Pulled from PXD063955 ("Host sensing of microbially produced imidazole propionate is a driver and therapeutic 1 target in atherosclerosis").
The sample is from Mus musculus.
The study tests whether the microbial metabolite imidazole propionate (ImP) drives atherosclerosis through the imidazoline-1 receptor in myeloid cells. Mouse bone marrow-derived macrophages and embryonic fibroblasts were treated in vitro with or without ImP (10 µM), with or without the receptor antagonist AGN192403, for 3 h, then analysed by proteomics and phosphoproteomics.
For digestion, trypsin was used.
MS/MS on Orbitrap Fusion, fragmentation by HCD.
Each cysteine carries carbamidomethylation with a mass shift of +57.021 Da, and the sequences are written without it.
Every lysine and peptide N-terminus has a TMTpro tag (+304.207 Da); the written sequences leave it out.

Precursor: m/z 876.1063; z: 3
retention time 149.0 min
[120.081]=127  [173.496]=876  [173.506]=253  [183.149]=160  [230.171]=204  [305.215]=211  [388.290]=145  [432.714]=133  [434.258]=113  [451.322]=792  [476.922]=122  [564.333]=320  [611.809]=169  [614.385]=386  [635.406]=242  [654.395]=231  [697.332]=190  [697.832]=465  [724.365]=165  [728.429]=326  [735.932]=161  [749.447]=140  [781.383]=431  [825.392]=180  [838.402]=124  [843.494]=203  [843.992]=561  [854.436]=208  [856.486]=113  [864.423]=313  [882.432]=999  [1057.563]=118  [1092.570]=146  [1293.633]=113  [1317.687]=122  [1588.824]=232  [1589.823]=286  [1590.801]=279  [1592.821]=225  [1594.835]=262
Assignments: y1 +K = 451.322, y2 +Y = 614.385, y3 +N = 728.429, y4 +Q = 856.486, y6 +SN = 1057.563, b3 +STA = 564.333, b4 +C = 724.365, b5 +G = 781.383, b6 +T = 882.432, b8 +PL = 1092.570, b6-H2O = 864.423, a6 = 854.436, imm. F = 120.081, cleaved tag = 305.215
Rank 1: STACGTPLSNFESNQNYK (near certain)
Mods: only the fixed ones; Precursor error: -0.7 ppm; Backbone bonds with an ion: 10 of 17; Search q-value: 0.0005; Source protein: Isoleucine--tRNA ligase, cytoplasmic (Iars1, Q8BU30); Location: 182-199